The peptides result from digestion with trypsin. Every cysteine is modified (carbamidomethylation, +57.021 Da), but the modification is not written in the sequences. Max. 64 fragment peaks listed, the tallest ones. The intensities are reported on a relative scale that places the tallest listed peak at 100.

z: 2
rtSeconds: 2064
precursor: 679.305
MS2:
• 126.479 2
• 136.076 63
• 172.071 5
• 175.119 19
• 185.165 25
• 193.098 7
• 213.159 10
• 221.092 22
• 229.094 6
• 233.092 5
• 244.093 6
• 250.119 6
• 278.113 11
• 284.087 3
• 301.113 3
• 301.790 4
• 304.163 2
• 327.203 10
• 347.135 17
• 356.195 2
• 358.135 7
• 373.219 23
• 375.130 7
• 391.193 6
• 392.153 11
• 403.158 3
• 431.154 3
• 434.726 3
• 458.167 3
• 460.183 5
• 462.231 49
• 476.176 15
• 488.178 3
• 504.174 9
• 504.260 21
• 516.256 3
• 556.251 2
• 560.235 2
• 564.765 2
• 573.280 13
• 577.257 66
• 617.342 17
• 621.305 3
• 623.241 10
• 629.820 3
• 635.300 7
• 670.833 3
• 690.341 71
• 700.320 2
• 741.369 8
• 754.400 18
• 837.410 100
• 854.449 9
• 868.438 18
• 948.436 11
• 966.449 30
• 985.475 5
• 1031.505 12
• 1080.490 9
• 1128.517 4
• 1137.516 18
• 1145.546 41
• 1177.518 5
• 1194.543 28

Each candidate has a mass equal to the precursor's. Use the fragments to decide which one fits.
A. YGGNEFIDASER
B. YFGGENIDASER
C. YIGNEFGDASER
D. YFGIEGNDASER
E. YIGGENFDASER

YGGNEFIDASER (A). Series b and y, matched ions: 14 for A, 7 for B, 6 for C, 6 for D and 6 for E.

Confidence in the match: 99%
Matched peaks:
175.12	y1+ +R
304.16	y2+ +E
391.19	y3+ +S
462.23	y4+ +A
577.26	y5+ +D
690.34	y6+ +I
837.41	y7+ +F
966.45	y8+ +E
1080.49	y9+ +N
1137.52	y10+ +G
1194.54	y11+ +G
221.09	b2+ +YG
278.11	b3+ +G
392.15	b4+ +N
560.24	y5-NH3+
948.44	y8-H2O+
1177.52	y11-NH3+
375.13	b4-NH3+
504.17	b5-NH3+
193.10	a2+
250.12	a3+
172.07	int(GN)
229.09	int(GGN)
244.09	int(NE)
301.11	int(GNE)
358.14	int(GGNE)
136.08	immonium Y